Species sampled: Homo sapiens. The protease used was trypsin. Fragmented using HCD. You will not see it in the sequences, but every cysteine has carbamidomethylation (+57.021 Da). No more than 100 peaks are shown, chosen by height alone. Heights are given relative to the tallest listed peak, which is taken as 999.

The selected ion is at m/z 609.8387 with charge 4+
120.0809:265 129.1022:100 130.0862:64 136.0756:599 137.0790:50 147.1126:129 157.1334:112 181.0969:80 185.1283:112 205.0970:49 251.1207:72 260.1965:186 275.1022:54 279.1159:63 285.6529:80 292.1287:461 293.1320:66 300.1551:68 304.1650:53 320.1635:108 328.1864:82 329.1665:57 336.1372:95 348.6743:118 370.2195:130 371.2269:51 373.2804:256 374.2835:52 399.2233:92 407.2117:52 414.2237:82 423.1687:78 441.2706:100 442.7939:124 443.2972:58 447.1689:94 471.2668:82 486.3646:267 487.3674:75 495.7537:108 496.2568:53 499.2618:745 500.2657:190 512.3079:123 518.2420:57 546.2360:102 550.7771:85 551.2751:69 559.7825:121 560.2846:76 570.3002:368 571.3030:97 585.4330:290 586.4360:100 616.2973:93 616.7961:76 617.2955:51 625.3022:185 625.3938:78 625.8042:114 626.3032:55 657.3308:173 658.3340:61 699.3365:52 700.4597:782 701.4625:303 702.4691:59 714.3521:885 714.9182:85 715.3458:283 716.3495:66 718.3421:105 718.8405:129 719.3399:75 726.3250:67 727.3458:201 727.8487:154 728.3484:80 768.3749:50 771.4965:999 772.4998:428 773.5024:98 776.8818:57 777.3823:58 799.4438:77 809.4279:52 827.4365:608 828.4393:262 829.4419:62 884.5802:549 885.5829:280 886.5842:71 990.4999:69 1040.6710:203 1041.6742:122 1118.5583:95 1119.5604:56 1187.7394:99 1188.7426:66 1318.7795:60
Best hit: RVNEASGLYQMFGVLADVILLK (prob. 99%)
Modified residues: none; Matched intensity: 93%; Taxon: Homo sapiens; Measured neutral mass: 2435.326 Da
Interpreted peaks: y1 (147.1126) | y2 (260.1965) | y3 (373.2804) | y4 (486.3646) | y5 (585.4330) | y6 (700.4597) | y7 (771.4965) | y8 (884.5802) | y8²⁺ (442.7939) | y10 (1040.6710) | y11 (1187.7394) | y12 (1318.7795) | b3 (370.2195) | b4 (499.2618) | b5 (570.3002) | b5²⁺ (285.6529) | b6 (657.3308) | b6²⁺ (329.1665) | b7 (714.3521) | b8 (827.4365) | b8²⁺ (414.2237) | b9 (990.4999) | b9²⁺ (495.7537) | b10 (1118.5583) | b10²⁺ (559.7825) | b11²⁺ (625.3022) | b13²⁺ (727.3458) | b14²⁺ (776.8818) | y1-H2O (129.1022) | y1-NH3 (130.0862) | y13-H2O²⁺ (714.9182) | b2-NH3²⁺ (120.0809) | b6-H2O²⁺ (320.1635) | b7-H2O²⁺ (348.6743) | b8-H2O (809.4279) | b10-H2O²⁺ (550.7771) | b11-H2O²⁺ (616.2973) | b13-H2O²⁺ (718.3421) | b13-NH3²⁺ (718.8405) | b14-NH3²⁺ (768.3749) | a4 (471.2668) | a8 (799.4438) | internal LA-CO (157.1334) | internal LA (185.1283) | internal FG (205.0970) | internal MF-CO (251.1207) | internal MF (279.1159) | internal YQ (292.1287) | internal LAD (300.1551) | internal FGV (304.1650) | internal DVI (328.1864) | internal MFG (336.1372) | internal VLAD (399.2233) | internal YQM (423.1687) | internal DVIL (441.2706) | imm Y (136.0756) | imm Y isotope (137.0790) | internal YQ isotope (293.1320) | y3 isotope (374.2835) | y8²⁺ isotope (443.2972) | y4 isotope (487.3674) | b9²⁺ isotope (496.2568) | b4 isotope (500.2657) | b10-H2O²⁺ isotope (551.2751) | b10²⁺ isotope (560.2846) | b5 isotope (571.3030) | y5 isotope (586.4360) | b11-H2O²⁺ isotope (616.7961) | b11-H2O²⁺ 2nd isotope (617.2955) | b11²⁺ isotope (625.8042) | b11²⁺ 2nd isotope (626.3032) | b6 isotope (658.3340) | y6 isotope (701.4625) | y6 2nd isotope (702.4691) | b13-NH3²⁺ isotope (719.3399) | b13²⁺ isotope (727.8487) | b13²⁺ 2nd isotope (728.3484) | y7 isotope (772.4998) | y7 2nd isotope (773.5024) | b14²⁺ isotope (777.3823) | b8 isotope (828.4393) | b8 2nd isotope (829.4419) | y8 isotope (885.5829) | y8 2nd isotope (886.5842) | y10 isotope (1041.6742) | b10 isotope (1119.5604) | y11 isotope (1188.7426)